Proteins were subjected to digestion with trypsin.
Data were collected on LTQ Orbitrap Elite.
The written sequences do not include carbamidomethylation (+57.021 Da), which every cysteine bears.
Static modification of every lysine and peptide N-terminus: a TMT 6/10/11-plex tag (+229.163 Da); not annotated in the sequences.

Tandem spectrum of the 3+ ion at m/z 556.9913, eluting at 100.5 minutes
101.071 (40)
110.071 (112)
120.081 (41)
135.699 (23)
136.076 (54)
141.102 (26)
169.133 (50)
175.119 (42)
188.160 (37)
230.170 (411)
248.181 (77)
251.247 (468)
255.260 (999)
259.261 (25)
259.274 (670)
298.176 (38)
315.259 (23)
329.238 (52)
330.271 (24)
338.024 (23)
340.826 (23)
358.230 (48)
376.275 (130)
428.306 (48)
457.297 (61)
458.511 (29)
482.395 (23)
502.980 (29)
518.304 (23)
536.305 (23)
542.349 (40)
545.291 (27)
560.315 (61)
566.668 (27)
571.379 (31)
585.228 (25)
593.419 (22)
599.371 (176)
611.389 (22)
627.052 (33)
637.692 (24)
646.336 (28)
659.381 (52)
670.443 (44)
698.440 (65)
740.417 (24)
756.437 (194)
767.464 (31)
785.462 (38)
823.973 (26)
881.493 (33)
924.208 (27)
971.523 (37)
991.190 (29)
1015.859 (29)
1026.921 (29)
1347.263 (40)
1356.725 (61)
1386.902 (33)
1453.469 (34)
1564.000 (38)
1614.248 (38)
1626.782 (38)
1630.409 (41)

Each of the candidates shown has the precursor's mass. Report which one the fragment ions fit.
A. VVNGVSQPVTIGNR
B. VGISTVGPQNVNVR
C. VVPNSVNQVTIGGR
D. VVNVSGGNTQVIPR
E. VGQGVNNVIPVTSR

A.

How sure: very high, 99%
Ion assignments:
- 175.119: y1
- 560.315: y5
- 659.381: y6
- 756.437: y7
- 971.523: y9
- 329.238: b1
- 428.306: b2
- 542.349: b3
- 599.371: b4
- 698.440: b5
- 767.464: b6-H2O
- 571.379: a4
- 670.443: a5
- 101.071: imm Q
- 230.170: intact tag